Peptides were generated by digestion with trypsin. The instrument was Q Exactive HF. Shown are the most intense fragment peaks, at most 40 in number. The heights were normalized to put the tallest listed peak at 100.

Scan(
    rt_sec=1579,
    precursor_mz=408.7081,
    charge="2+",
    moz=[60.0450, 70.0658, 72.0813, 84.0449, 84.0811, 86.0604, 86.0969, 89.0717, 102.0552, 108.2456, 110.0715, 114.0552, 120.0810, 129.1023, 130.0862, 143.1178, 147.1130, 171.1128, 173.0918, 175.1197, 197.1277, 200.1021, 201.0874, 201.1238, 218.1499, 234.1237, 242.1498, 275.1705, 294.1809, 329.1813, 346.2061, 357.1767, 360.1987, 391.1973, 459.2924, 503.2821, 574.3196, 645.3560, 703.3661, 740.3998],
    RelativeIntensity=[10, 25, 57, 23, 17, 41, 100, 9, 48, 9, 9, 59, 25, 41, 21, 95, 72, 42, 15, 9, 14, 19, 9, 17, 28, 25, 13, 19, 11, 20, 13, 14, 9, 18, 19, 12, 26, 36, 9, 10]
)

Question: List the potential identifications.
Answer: [Acetyl]-AEDIQAK, very strong

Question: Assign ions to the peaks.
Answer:
* 147.1130 = y1
* 218.1499 = y2
* 346.2061 = y3
* 459.2924 = y4
* 574.3196 = y5
* 703.3661 = y6
* 114.0552 = b1
* 129.1023 = y1-H2O
* 130.0862 = y1-NH3
* 201.1238 = y2-NH3
* 329.1813 = y3-NH3
* 86.0604 = a1
* 357.1767 = DIQ internal
* 84.0449 = immonium E-H2O
* 84.0811 = immonium K-NH3
* 86.0969 = immonium L/I
* 102.0552 = immonium E
Looks chimeric with: AVAALDGAK, charge 2, m/z 408.23; its peaks: b2 171.1128, b3 242.1498, y3 275.1705, y5 503.2821, y7 645.3560